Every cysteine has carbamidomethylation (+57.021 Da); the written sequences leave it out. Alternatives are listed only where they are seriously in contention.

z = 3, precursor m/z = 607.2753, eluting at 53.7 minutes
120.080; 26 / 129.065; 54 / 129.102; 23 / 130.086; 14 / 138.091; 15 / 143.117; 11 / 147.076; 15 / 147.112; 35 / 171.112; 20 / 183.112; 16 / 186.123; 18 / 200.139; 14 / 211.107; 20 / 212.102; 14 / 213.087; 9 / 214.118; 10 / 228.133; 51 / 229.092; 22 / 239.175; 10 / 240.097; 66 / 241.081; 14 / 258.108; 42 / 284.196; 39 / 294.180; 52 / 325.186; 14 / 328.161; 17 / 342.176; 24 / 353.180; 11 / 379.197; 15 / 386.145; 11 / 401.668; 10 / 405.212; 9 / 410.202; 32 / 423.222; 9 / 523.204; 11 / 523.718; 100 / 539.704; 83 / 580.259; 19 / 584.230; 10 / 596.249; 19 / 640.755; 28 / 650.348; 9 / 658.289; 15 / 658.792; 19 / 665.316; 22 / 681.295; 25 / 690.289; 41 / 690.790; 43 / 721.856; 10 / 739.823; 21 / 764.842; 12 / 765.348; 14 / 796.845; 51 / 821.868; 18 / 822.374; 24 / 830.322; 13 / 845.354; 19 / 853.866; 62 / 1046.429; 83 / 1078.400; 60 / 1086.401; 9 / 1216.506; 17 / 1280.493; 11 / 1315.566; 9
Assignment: INNVVSM[Oxidation]SDGDQVEFK plus a sodium ion in place of a proton (+21.982 Da), site not determined
Chance of being right: 90%
Protein's organism: Nitrososphaera viennensis; Precursor neutral mass: 1818.804 Da
Peaks accounted for:
523.718 y_9^2+
1046.429 y_9
853.866 y_15^2+
294.180 y_2
796.845 y_14^2+
228.133 b_2
690.790 y_12^2+ M+1
690.289 y_12^2+
147.112 y_1
640.755 y_11^2+
120.080 Imm-F
342.176 b_3
822.374 y_15-CH4SO^2+ M+1
129.102 y_1-H2O
229.092 internal-NN
739.823 y_13^2+
211.107 b_2-NH3
658.792 y_12-CH4SO^2+ M+1
845.354 y_15-NH3^2+
821.868 y_15-CH4SO^2+
186.123 internal-NV-CO
1216.506 y_11-CH4SO
328.161 internal-NNV
658.289 y_12-CH4SO^2+
765.348 y_14-CH4SO^2+ M+1
130.086 y_1-NH3
200.139 a_2
764.842 y_14-CH4SO^2+
1280.493 y_11
214.118 internal-NV
405.212 y_3-H2O
423.222 y_3
1315.566 y_12-CH4SO
650.348 y_5

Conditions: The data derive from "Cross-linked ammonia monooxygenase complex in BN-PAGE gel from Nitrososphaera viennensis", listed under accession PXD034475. organism=Nitrososphaera viennensis EN76. Experimental condition: strain: EN76; material: membrane protein complex (ammonia monooxygenase band); treatment: DSSO cross-linking; medium: freshwater medium with ammonium chloride and pyruvate, continuous culture; extract: DDM membrane extract, BN-PAGE band 7. Proteins were digested with trypsin. Setup: Q Exactive HF, HCD.